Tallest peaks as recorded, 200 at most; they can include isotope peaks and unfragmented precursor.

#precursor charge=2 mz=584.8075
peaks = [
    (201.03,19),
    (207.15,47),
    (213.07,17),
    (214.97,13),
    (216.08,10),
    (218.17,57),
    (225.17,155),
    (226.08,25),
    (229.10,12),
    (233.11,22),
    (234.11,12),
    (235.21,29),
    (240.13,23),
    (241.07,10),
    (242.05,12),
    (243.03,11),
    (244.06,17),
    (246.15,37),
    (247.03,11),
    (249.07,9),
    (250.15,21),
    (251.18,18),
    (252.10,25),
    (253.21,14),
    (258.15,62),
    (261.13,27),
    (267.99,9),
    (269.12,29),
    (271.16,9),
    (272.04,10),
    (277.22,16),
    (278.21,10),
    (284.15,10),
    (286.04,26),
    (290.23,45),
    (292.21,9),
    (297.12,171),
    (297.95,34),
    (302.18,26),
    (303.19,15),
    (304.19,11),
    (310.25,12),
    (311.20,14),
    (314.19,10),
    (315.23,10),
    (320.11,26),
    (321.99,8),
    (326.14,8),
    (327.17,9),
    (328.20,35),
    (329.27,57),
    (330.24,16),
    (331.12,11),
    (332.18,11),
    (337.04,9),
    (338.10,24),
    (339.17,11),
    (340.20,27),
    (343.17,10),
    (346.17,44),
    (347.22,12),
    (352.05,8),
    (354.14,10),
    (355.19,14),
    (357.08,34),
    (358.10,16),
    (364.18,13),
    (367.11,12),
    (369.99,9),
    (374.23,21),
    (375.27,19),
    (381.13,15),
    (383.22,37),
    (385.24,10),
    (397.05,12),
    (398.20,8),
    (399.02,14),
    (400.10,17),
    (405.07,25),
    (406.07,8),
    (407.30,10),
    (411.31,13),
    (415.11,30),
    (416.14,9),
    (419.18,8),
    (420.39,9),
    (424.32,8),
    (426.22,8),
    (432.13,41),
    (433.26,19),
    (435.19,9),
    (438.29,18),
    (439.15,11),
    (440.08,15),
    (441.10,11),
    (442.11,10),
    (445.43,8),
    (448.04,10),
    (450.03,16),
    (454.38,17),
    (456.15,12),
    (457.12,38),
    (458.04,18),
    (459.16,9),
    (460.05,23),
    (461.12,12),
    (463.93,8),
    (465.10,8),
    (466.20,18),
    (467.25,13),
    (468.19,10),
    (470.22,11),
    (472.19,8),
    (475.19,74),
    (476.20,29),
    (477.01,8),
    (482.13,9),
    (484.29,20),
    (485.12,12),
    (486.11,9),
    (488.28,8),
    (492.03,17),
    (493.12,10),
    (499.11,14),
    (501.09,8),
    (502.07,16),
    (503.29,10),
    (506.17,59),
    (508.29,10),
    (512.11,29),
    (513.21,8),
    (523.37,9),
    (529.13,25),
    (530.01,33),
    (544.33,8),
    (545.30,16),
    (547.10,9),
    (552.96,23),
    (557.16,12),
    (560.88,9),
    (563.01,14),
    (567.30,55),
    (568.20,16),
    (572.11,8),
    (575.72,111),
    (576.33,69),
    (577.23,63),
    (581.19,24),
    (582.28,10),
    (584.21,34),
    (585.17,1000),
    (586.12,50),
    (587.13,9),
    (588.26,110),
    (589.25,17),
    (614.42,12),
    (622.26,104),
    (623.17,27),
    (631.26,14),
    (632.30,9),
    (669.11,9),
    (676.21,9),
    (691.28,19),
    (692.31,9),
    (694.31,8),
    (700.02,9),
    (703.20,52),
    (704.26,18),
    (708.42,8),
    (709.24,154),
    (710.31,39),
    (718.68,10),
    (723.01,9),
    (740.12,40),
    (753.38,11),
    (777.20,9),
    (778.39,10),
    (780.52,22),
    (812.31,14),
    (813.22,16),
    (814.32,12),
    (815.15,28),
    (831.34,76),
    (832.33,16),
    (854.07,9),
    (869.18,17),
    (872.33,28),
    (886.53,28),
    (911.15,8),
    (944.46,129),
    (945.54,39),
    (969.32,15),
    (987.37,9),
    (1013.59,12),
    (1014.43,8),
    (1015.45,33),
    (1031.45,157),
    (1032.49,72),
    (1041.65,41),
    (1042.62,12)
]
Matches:
* HSLQDLTAQR [0.99]
Modified residues: none
Chemical formula: C48H81N17O17
Precursor mass error: +0.7 ppm
Bond coverage: 7 of 9
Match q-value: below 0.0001
Protein match: Glycogen biosynthesis protein GlgD (glgD, P39124)
Organism: Bacillus subtilis
Neutral mass: 1167.600 Da
Interpreted peaks:
y9 1031.45
y8 944.46
precursor-H2O^2 575.72
y5 588.26
y7 831.34
y4 475.19
y9 isotope 1032.49
y6 703.20
y8 isotope 945.54
y3-NH3 357.08
y4 isotope 476.20
b3-H2O 320.11
b5 581.19
b3 338.10
y3 374.23
b4 466.20
y6 isotope 704.26
y5 isotope 589.25
y7 isotope 832.33
b5 isotope 582.28
b6 694.31

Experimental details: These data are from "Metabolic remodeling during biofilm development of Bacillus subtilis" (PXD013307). The sample was taken from Bacillus subtilis subsp. subtilis NCIB 3610 = ATCC 6051 = DSM 10. Conditions of this sample: strain: NCIB 3610; material: pellicle biofilm cells; time: 28 h. The peptides result from digestion with trypsin. MS/MS fragmentation: HCD. Fragment tolerance: 0.5 m/z.